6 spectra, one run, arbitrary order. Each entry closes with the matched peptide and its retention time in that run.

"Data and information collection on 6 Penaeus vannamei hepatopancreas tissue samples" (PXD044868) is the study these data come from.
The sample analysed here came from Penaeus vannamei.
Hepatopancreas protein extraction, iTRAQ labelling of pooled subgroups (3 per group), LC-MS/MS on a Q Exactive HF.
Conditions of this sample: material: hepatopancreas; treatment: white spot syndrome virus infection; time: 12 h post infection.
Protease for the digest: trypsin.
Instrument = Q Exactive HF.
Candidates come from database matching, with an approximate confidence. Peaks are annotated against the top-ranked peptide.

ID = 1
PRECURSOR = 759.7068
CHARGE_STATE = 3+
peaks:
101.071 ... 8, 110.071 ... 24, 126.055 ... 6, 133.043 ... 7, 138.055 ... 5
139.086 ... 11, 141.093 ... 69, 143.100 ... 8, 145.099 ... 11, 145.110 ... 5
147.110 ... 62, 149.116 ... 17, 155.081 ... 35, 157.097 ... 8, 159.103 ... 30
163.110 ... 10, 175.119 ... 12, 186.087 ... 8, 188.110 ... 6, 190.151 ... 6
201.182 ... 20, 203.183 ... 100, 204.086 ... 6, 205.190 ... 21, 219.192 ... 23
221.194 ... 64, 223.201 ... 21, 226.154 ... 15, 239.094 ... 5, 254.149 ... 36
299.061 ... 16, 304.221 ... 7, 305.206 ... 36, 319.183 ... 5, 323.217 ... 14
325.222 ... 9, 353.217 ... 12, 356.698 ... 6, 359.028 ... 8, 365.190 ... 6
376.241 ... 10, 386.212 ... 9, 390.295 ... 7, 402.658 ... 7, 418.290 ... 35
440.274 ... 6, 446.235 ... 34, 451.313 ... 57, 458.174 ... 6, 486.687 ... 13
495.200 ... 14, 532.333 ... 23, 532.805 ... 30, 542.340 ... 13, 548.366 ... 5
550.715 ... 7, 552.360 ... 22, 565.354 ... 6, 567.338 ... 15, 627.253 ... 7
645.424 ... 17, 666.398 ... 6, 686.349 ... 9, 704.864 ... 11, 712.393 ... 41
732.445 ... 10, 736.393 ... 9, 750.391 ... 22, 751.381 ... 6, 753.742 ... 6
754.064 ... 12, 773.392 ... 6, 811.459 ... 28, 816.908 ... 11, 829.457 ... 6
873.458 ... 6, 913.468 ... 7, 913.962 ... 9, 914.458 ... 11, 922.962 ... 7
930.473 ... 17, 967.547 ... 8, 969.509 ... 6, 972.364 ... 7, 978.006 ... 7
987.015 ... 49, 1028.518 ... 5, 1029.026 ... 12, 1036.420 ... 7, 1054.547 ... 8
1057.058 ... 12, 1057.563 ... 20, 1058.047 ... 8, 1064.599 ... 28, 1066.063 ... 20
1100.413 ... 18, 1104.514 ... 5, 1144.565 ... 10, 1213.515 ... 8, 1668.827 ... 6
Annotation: y1 = 451.313, y2 = 552.360, y3 = 712.393, y3²⁺ = 356.698, y4 = 811.459, y6 = 967.547, y7 = 1064.599, y7²⁺ = 532.805, b3 = 365.190, b5 = 627.253, b7²⁺ = 458.174, b8 = 972.364, b8²⁺ = 486.687, b9 = 1100.413, b9²⁺ = 550.715, b10 = 1213.515, y12-H2O²⁺ = 816.908, b9-CH4SO = 1036.420, Imm-Q = 101.071, Imm-H = 110.071, Imm-C(cam) = 133.043
Top hit: VQHDM(ox)C(cam)QGQLPGVVC(cam)TK(itraq8) [98%]
RT: 28.6 min

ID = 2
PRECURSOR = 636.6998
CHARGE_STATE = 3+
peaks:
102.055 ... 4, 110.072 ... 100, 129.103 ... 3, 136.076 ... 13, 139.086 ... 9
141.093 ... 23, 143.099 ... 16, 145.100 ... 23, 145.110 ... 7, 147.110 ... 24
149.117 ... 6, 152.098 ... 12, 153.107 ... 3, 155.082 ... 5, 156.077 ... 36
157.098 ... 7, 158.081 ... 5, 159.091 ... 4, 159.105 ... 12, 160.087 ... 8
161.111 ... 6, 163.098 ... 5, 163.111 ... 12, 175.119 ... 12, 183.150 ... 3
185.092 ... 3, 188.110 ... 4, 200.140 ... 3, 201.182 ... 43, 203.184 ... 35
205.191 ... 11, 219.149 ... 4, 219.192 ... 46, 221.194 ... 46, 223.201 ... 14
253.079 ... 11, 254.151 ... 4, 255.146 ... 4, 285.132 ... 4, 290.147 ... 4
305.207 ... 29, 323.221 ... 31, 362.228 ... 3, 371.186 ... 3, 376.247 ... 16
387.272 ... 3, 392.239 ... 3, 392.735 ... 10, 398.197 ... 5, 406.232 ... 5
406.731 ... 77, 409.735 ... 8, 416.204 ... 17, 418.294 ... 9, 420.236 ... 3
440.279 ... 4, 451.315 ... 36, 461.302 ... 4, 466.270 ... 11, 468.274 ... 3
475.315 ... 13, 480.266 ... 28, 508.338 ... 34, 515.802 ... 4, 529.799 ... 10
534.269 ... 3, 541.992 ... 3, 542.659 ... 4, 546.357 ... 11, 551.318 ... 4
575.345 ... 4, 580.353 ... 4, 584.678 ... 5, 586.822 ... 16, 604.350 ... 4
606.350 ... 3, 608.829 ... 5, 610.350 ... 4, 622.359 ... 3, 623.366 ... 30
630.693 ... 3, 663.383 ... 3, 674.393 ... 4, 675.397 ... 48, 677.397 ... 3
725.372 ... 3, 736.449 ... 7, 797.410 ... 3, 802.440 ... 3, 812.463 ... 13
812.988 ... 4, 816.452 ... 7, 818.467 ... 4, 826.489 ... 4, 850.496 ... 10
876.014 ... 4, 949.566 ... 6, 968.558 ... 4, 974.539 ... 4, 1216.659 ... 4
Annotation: y1 = 451.315, y2 = 508.338, y3 = 623.366, y4 = 736.449, y5 = 850.496, y6 = 949.566, b1 = 376.247, b2 = 475.315, b3 = 546.357, b4 = 675.397, b5 = 812.463, b5²⁺ = 406.731, b6²⁺ = 480.266, b7²⁺ = 529.799, b8²⁺ = 586.822, y8-NH3 = 1216.659, y8-NH3²⁺ = 608.829, precursor-H2O³⁺ = 630.693, Imm-E = 102.055, Imm-H = 110.072
Top hit: (itraq8)-AVAEHFVNIN(deam)GK(itraq8) [99%]
RT: 36.2 min

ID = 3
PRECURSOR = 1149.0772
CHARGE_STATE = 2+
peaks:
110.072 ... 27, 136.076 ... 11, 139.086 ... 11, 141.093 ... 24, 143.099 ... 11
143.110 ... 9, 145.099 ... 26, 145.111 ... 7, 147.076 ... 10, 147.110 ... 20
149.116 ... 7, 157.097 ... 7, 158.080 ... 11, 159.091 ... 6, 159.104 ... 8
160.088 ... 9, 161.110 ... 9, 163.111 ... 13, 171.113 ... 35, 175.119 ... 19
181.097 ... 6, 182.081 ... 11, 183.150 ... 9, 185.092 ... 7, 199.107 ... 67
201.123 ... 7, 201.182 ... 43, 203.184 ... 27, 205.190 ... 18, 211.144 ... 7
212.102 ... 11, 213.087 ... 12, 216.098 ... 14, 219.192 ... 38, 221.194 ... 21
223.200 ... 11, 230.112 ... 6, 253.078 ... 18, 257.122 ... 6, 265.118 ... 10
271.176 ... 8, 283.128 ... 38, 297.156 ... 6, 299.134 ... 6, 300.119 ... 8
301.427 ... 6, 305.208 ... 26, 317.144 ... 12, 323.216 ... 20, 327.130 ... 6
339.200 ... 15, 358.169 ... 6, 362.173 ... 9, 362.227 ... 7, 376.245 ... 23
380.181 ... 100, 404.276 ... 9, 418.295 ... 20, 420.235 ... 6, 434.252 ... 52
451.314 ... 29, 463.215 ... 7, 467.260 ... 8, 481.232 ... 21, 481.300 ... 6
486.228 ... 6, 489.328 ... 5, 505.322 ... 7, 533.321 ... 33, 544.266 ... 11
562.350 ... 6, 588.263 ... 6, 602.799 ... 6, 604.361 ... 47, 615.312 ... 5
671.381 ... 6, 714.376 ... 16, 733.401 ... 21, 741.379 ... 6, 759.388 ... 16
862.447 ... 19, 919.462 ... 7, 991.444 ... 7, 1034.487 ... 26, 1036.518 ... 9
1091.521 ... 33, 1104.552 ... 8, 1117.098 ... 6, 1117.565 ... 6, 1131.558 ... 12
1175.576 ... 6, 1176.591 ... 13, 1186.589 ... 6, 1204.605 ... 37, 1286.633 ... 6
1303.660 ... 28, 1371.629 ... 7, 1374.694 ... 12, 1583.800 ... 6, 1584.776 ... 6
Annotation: y1 = 182.081, y2 = 283.128, y3 = 380.181, y4 = 481.232, b1 = 434.252, b2 = 533.321, b3 = 604.361, b4 = 733.401, b5 = 862.447, b6 = 919.462, b7 = 1034.487, b8 = 1091.521, b9 = 1204.605, b10 = 1303.660, b11 = 1374.694, y2-H2O = 265.118, y3-H2O = 362.173, y4-H2O = 463.215, b9-H2O = 1186.589, b14-H2O = 1583.800, a2 = 505.322, int SQT-H2O = 299.134, int SQT = 317.144, Imm-Y = 136.076
Top hit: (itraq8)-EVAEEGDGLVAGGLSQTPTY [99%]
RT: 46.2 min

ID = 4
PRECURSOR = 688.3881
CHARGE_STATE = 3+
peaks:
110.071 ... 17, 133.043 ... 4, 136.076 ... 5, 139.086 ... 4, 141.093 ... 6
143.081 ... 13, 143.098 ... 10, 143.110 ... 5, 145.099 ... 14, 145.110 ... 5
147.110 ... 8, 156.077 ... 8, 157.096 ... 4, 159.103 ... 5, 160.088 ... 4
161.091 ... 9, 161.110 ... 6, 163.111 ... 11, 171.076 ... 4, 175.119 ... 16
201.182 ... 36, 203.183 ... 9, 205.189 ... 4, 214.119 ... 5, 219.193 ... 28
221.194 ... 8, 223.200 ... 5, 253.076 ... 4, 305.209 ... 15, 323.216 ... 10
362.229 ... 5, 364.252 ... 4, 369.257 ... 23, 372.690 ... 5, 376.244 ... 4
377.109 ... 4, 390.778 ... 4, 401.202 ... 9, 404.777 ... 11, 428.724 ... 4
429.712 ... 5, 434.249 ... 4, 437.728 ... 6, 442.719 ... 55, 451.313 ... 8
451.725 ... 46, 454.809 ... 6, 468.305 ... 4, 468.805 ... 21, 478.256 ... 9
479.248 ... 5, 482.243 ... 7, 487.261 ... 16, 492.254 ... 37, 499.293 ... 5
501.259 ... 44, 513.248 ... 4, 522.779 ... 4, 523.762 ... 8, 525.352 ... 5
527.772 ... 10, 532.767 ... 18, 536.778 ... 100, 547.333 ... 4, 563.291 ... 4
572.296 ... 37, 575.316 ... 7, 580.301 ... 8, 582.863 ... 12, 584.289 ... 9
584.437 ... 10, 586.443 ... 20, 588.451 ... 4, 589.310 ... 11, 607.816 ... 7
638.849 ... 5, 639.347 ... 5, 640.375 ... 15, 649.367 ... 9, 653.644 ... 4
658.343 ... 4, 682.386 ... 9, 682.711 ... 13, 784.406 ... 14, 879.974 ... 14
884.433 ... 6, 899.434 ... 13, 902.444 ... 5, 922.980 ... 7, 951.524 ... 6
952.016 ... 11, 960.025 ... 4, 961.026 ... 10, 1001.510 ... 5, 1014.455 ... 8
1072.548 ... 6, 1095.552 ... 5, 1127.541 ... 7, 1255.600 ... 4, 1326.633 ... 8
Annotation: y1 = 175.119, y4 = 513.248, y5 = 584.289, y7 = 784.406, y8 = 899.434, y9 = 1014.455, y10 = 1127.541, y11 = 1255.600, y12 = 1326.633, b1²⁺ = 369.257, b2²⁺ = 404.777, b3²⁺ = 468.805, b4²⁺ = 525.352, b5²⁺ = 582.863, b6²⁺ = 640.375, precursor-H2O³⁺ = 682.386, precursor-NH3³⁺ = 682.711, Imm-H = 110.071
Top hit: (itraq8)-K(itraq8)AQLDDTVANHSR [99%]
RT: 24.4 min

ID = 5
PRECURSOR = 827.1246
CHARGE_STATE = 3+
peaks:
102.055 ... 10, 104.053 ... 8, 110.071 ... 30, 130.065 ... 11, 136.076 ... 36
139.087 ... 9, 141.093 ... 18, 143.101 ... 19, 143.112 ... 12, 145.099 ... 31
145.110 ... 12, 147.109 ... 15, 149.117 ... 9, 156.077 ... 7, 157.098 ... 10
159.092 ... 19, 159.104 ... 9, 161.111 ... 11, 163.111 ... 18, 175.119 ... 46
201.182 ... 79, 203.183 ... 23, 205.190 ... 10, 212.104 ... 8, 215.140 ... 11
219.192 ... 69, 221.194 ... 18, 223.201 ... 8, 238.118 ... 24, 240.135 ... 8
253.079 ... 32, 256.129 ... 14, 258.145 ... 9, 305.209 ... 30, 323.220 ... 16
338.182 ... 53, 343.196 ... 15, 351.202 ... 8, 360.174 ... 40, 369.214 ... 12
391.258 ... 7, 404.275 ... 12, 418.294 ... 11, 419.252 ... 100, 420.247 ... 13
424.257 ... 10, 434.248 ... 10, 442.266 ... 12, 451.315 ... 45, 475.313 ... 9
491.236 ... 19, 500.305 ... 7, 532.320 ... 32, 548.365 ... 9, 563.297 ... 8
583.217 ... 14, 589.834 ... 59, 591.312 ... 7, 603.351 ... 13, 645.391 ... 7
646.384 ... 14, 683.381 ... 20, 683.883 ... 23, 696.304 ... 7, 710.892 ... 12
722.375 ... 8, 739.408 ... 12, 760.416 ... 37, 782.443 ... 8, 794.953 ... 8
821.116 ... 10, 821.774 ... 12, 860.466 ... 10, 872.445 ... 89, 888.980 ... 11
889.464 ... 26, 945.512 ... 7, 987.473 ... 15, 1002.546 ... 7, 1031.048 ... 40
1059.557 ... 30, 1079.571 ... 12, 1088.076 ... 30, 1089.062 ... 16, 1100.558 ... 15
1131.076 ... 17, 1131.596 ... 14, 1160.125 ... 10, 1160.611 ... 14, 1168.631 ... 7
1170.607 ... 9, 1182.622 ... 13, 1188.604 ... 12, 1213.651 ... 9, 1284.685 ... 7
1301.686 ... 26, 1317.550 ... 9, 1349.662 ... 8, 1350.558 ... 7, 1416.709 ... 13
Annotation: y1 = 175.119, y4 = 491.236, y7 = 760.416, y8 = 889.464, y9 = 1002.546, y10 = 1059.557, y11 = 1188.604, y12 = 1301.686, y13 = 1416.709, y16²⁺ = 1031.048, b1 = 419.252, b4²⁺ = 532.320, b5²⁺ = 589.834, b6²⁺ = 646.384, b7²⁺ = 710.892, b8²⁺ = 739.408, b10²⁺ = 860.466, b11²⁺ = 888.980, b12²⁺ = 945.512, y8-NH3 = 872.445, y11-H2O = 1170.607, a1 = 391.258, precursor-H2O³⁺ = 821.116, Imm-E = 102.055
Top hit: (itraq8)-NPK(itraq8)DDLEGLEGLVGC(cam)VR [99%]
RT: 51.0 min

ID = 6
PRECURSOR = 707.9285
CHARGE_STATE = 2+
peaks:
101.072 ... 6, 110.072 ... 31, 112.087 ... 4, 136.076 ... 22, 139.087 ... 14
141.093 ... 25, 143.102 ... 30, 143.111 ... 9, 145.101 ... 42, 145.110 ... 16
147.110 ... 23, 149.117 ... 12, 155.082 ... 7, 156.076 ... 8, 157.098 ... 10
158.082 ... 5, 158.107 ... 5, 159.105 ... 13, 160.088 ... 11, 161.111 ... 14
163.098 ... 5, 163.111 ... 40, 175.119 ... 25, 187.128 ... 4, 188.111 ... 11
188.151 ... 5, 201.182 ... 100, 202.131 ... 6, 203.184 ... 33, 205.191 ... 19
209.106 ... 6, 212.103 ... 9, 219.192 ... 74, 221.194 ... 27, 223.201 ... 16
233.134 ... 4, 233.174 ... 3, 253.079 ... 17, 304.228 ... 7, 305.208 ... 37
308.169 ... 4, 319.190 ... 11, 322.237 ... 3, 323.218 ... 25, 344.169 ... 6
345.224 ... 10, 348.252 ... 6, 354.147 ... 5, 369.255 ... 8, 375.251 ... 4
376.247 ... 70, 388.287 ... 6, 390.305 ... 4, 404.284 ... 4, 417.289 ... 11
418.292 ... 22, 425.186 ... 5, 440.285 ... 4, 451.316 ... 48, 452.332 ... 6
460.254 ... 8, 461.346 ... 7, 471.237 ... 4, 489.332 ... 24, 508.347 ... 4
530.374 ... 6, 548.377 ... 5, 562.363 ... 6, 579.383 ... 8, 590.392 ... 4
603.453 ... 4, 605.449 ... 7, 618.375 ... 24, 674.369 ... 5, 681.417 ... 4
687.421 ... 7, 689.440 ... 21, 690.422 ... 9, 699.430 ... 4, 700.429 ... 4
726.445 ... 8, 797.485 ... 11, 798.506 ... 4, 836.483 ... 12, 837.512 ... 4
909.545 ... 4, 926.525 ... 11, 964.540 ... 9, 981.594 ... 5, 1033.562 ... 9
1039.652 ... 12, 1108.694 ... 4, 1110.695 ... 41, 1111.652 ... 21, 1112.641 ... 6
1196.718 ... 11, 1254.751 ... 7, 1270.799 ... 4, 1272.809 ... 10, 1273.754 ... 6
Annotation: y1 = 451.316, y2 = 579.383, y3 = 726.445, y4 = 797.485, y5 = 926.525, b1 = 376.247, b2 = 489.332, b3 = 618.375, b5 = 836.483, b6 = 964.540, a1 = 348.252, a2 = 461.346, Imm-Q = 101.072
Top hit: (itraq8)-AIEAFQK(itraq8) [98%]
RT: 35.5 min